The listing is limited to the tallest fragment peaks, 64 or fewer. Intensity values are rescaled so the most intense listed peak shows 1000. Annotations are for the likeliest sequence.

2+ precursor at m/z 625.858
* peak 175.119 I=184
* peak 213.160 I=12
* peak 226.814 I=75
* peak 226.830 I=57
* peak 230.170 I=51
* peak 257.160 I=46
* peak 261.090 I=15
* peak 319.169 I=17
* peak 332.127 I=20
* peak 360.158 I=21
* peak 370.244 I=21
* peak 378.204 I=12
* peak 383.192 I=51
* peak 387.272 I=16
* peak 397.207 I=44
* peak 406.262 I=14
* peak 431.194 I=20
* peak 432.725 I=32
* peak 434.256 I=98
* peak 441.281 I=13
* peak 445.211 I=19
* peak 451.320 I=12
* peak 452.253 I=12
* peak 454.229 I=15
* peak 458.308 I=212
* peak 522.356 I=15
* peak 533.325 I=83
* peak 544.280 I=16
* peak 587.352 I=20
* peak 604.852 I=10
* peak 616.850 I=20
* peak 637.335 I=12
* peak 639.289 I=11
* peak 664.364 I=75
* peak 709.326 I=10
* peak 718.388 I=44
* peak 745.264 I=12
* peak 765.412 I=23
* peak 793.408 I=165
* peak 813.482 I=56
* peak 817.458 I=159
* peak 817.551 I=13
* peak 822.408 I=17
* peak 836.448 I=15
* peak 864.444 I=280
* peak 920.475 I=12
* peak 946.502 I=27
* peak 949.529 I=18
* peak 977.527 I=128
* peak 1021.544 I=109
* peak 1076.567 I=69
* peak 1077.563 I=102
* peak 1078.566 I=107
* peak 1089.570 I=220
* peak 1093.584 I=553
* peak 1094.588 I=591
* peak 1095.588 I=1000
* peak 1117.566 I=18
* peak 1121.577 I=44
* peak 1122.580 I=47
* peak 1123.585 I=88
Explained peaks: 175.119 y1 +R, 387.272 y3 +LV, 458.308 y4 +A, 587.352 y5 +E, 718.388 y6 +M, 817.458 y7 +V, 434.256 b1 +(tmtpro)-E, 533.325 b2 +V, 664.364 b3 +M, 793.408 b4 +E, 864.444 b5 +A, 977.527 b6 +L, 257.160 y2-NH3, 370.244 y3-NH3, 441.281 y4-NH3, 406.262 a1, 765.412 a4, 836.448 a5, 949.529 a6, 616.850 precursor-H2O++, 332.127 int(MEA), 360.158 int(VME), 431.194 int(VMEA), 445.211 int(MEAL)
Leading candidate: (tmtpro)-EVMEALVR, 99%
Formula: C48[13C]7H96N12[15N]2O16S | Calculated monoisotopic mass: 1249.7025 Da | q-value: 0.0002 | Observed mass: 1249.701 Da

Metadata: The digesting enzyme was trypsin. Data were collected on Orbitrap Fusion Lumos.